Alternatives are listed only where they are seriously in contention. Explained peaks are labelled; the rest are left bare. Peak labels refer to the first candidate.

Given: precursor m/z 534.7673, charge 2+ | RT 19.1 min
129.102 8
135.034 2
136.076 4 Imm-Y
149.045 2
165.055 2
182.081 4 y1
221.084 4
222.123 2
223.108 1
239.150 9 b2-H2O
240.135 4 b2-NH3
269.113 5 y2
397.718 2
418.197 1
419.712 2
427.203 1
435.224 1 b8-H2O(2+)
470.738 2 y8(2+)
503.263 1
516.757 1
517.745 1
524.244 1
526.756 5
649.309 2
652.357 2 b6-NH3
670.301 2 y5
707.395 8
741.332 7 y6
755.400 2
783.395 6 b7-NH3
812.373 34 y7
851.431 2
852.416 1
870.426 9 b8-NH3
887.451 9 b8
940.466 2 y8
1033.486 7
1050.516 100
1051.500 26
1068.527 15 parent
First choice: QKAARNMSY
Est. probability: 99%
Mods: none
Formula: C44H73N15O14S
Precursor error: +1.7 ppm
Share of listed intensity explained: 38%
Bond coverage: 6 of 8
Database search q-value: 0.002
From protein: Leucine--tRNA ligase, cytoplasmic (LARS1, Q9P2J5)
Protein's organism: Homo sapiens
Order not fixed by the main ion series: R5-M7

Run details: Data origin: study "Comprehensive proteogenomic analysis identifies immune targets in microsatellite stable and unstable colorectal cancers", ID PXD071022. The sample material stems from Homo sapiens. Conditions of this sample: material: primary tumor tissue (colon); clinical group: colorectal adenocarcinoma; extract: HLA class I peptides (W6/32 immunoprecipitation). Digestion: none; peptides measured without protease treatment. Spectra were acquired on Orbitrap Ascend.